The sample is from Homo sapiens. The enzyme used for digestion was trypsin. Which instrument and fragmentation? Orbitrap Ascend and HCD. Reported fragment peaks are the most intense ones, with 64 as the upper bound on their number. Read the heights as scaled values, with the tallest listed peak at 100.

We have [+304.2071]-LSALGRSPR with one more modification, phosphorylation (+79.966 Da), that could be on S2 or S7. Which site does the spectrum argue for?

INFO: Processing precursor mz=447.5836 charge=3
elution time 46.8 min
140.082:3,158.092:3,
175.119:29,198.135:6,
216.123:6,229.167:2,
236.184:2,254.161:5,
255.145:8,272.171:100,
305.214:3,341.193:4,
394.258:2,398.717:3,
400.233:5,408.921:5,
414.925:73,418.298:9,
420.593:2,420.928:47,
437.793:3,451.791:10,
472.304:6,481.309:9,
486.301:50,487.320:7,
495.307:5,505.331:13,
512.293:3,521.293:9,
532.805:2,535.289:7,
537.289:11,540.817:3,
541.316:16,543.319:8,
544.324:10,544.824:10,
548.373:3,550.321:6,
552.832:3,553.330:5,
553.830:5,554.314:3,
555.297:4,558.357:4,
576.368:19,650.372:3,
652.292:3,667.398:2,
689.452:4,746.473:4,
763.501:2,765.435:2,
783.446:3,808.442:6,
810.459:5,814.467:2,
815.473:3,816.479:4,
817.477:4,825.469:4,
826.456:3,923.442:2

Supporting ion data: b6 2+ at 451.791, b2 at 505.331 and b3 at 576.368. Fit: S7, not S2. Answer: S7 ([+304.2071]-LSALGRS[+79.9663]PR).

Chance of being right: 99%
Peaks accounted for: 272.17 y2 | 414.93 precursor-H3PO4 3+ | 486.30 b7-H3PO4 2+ | 175.12 y1 | 576.37 b3 | 505.33 b2 | 451.79 b6 2+ | 418.30 b1 | 255.15 y2-NH3 | 535.29 b7 2+ | 487.32 b2-H2O | 254.16 y2-H2O | 825.47 y8-H3PO4 | 341.19 y3-H3PO4 | 689.45 b4 | 746.47 b5 | 558.36 b3-H2O | 554.31 y5-H3PO4 | 548.37 a3 | 652.29 y5 | 305.21 intact tag | 158.09 y1-NH3 | 923.44 y8 | 667.40 y6-H3PO4